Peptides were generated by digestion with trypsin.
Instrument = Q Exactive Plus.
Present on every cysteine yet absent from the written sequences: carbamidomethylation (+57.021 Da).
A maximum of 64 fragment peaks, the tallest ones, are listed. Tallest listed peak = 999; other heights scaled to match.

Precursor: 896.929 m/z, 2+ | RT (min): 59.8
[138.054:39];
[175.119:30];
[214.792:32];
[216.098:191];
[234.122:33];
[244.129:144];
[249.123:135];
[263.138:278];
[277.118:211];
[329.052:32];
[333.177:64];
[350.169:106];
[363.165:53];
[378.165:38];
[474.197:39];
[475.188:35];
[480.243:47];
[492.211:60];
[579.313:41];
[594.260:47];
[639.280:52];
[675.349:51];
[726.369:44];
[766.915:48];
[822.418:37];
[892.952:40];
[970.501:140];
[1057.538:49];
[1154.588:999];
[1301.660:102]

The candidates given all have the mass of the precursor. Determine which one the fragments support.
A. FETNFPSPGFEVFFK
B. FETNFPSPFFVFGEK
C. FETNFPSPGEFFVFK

B, namely FETNFPSPFFVFGEK.

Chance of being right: 99%
Marked peaks:
216.098,int TN
249.123,a2
277.118,b2
333.177,y3
350.169,a3
363.165,int TNF
378.165,b3
474.197,b4-H2O
475.188,b4-NH3
480.243,y4
492.211,b4
579.313,y5
639.280,b5
675.349,int PSPFFV
726.369,y6
970.501,y8
1057.538,y9
1154.588,y10
1301.660,y11